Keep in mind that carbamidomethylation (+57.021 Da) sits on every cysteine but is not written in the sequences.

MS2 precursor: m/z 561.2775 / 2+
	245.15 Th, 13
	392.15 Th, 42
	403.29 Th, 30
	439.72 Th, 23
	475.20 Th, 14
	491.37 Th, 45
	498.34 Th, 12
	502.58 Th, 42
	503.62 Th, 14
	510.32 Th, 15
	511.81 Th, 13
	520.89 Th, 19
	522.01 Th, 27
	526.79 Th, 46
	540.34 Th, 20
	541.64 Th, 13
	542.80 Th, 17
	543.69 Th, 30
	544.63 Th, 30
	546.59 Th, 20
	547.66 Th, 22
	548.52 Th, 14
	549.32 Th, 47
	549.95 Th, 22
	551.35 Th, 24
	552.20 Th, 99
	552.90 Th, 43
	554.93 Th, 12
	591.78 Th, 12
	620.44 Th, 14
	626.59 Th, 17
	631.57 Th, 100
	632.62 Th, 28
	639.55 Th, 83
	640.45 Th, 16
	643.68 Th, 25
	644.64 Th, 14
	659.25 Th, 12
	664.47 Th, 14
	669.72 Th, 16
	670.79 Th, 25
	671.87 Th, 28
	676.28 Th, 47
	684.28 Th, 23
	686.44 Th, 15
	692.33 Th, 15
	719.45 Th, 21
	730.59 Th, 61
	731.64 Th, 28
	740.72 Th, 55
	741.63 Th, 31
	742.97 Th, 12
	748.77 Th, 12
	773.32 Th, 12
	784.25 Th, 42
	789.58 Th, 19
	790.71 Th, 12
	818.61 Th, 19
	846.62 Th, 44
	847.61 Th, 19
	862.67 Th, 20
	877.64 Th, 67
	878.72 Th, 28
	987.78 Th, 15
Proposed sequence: DEFVEVVER
P(correct): 0.99
Mods: none
Formula: C49H76N12O18
Calculated mass: 1120.5401 Da
Explained intensity: 36%
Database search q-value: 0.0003
Fragment assignments: {"y3": 403.29, "y4": 502.58, "y5": 631.57, "y6": 730.59, "y7": 877.64, "b2": 245.15, "b3": 392.15, "b4": 491.37, "b5": 620.44, "b6": 719.45, "b7": 818.61, "precursor-H2O^2+": 552.20, "y4 iso1": 503.62, "y5 iso1": 632.62, "y6 iso1": 731.64, "y7 iso1": 878.72}

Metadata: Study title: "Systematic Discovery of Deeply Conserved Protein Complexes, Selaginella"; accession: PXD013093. The sample analysed here came from Selaginella moellendorffii. Recorded for this sample: run type: fraction series; material: green tissue; extract: native protein extract, size exclusion chromatography; fraction: SEC fraction 30. Peptides were generated by digestion with trypsin. Measured on Orbitrap Fusion Lumos. The fragment scans are low resolution (about ±0.5 m/z).